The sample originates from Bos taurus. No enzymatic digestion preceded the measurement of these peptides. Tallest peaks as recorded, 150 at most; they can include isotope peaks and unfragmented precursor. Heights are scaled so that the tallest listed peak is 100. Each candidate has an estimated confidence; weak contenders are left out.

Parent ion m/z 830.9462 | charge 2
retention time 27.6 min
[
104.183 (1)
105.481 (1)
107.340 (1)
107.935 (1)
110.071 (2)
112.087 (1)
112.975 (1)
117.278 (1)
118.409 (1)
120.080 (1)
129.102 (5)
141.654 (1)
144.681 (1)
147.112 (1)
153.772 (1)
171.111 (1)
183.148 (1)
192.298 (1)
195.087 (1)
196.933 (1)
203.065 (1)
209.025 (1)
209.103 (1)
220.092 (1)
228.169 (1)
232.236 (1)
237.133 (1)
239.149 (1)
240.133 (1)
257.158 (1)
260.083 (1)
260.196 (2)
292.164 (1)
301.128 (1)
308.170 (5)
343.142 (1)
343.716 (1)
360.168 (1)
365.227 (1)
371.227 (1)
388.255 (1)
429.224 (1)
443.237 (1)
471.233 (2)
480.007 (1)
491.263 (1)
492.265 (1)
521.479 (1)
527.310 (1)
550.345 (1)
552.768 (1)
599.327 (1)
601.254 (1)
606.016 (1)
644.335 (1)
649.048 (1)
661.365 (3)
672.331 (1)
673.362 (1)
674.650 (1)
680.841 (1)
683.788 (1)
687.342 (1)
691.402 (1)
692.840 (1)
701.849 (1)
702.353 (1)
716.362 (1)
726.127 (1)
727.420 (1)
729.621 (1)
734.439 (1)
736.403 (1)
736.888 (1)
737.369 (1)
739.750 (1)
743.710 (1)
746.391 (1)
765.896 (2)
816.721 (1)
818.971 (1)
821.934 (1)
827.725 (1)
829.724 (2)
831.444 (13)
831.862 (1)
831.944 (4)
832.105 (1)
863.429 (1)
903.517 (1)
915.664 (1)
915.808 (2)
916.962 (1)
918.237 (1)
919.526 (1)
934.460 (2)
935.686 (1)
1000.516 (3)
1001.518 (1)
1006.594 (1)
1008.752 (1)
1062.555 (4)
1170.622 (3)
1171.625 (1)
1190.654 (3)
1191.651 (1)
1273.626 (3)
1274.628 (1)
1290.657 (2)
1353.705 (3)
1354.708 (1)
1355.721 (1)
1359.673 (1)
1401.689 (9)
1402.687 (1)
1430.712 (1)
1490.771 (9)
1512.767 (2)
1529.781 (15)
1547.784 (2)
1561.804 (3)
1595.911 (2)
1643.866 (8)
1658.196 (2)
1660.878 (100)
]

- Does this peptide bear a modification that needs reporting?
  None.

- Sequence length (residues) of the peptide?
  Its length is 15 residues.

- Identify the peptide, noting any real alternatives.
  VAHYKKASDGLCQKL
Est. probability: 99%
Other candidates: none close

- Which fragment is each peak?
    110.071 H immonium
  171.111 b2
  260.196 y2
  308.170 b3
  360.168 internal CQK
  371.227 y3-NH3
  388.255 y3
  429.224 internal HYK
  443.237 a4
  471.233 b4
  491.263 y4
  492.265 y4+i
  599.327 b5
  644.335 y6-NH3
  661.365 y6
  692.840 b13-NH3^2
  727.420 b6
  736.888 y13-H2O^2
  737.369 y13-NH3^2
  821.934 prec-H2O^2
  863.429 y8
  934.460 y9
  1000.516 b9
  1001.518 b9+i
  1062.555 y10
  1170.622 b11
  1171.625 b11+i
  1190.654 y11
  1191.651 y11+i
  1273.626 b12
  1274.628 b12+i
  1353.705 y12
  1354.708 y12+i
  1355.721 y12+2i
  1401.689 b13
  1402.687 b13+i
  1490.771 y13
  1512.767 b14-NH3
  1529.781 b14
  1561.804 y14
  1660.878 prec

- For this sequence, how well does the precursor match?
  Calc. m/z 830.9456, error +0.7 ppm.

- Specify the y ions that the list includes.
  y2, y3, y4, y6, y8, y9, y10, y11, y12, y13 and y14.

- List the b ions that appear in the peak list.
  b2, b3, b4, b5, b6, b9, b11, b12, b13 and b14.